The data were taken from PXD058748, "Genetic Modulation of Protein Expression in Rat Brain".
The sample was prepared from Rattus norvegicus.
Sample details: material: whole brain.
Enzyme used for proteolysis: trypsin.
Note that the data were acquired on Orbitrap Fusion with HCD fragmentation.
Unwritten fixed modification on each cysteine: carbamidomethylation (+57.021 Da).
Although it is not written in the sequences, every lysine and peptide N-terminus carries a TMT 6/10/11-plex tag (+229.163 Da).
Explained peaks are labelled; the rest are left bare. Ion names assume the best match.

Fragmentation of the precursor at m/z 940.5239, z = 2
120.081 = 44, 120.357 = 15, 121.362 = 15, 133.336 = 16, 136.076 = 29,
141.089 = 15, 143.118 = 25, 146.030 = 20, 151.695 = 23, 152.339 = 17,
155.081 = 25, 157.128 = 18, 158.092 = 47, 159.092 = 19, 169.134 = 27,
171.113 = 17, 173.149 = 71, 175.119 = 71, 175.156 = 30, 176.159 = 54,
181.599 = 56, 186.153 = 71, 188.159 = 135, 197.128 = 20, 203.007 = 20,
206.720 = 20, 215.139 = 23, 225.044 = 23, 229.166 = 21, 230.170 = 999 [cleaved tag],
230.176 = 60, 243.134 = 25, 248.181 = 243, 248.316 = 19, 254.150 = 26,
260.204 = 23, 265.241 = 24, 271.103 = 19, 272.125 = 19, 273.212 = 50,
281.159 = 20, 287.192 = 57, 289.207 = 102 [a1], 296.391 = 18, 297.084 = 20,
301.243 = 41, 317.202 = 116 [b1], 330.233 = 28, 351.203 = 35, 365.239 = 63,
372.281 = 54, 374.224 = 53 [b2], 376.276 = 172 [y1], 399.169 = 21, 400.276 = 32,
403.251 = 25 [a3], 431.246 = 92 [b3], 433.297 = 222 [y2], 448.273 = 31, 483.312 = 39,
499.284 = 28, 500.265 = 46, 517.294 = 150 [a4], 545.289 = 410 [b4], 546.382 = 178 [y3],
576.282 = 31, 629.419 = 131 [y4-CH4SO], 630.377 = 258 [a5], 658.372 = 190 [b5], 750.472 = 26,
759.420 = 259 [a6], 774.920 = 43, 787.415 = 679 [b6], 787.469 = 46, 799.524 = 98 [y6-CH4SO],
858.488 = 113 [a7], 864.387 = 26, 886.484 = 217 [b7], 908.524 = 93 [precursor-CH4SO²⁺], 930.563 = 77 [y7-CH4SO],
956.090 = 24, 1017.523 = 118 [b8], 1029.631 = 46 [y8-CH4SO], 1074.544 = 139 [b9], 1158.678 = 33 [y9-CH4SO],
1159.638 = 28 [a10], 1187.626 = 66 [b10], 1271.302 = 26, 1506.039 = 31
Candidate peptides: {"SGGNLEVMGLM[+15.9949]LGK": "99%"}
Chemical formula: C75[13C]8H144N18[15N]2O24S2
Error: +1.0 ppm